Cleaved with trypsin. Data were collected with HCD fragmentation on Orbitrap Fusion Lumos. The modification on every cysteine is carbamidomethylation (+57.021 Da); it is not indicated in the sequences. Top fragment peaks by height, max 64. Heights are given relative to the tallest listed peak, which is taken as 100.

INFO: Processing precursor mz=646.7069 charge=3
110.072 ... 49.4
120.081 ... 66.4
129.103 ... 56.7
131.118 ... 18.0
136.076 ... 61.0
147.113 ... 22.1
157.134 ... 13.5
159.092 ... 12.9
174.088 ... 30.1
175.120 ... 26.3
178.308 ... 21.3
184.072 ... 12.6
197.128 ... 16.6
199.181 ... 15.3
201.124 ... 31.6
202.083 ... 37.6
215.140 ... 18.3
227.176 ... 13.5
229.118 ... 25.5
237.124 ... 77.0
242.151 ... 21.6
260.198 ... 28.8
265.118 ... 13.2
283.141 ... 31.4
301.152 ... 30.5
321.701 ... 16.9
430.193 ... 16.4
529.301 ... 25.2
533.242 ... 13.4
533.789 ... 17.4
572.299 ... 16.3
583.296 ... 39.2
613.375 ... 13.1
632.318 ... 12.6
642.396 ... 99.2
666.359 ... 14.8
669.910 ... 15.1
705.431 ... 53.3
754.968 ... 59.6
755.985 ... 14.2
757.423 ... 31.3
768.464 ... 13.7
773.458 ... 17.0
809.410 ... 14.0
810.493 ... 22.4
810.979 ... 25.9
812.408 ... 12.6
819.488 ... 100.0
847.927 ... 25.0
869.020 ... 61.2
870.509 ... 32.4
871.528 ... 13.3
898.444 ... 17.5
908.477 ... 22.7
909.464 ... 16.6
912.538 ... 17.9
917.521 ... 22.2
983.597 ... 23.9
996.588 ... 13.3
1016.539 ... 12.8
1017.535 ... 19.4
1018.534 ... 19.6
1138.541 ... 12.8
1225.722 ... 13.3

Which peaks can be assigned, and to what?
- 129.103: y1-H2O
- 147.113: y1
- 174.088: a2
- 184.072: b2-H2O
- 199.181: int(LL-CO)
- 201.124: int(VE-CO)
- 202.083: b2
- 227.176: int(LL)
- 229.118: int(VE)
- 283.141: b3-H2O
- 301.152: b3
- 321.701: y5^2+
- 430.193: b4
- 613.375: y10^2+
- 642.396: y5
- 669.910: y11^2+
- 705.431: y12^2+
- 754.968: y13^2+
- 757.423: y6
- 809.410: b8-H2O
- 810.979: y14-NH3^2+
- 819.488: y14^2+
- 869.020: y15^2+
- 870.509: y7
- 912.538: y16^2+
- 983.597: y8
- 1225.722: y10

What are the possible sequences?
NSVEVALNKLLDPIREK
How sure: secure, 99%

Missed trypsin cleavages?
2 altogether: after K9 and R15.

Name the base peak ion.
Ion y14^2+ is the peak at m/z 819.488: the last 14 residues (EVALNKLLDPIREK), charge 2+.

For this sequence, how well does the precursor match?
The theoretical m/z is 646.7055, which gives an error of +2.2 ppm.

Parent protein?
Tyrosine--tRNA ligase, cytoplasmic (YARS1, P54577), residues 311 to 327.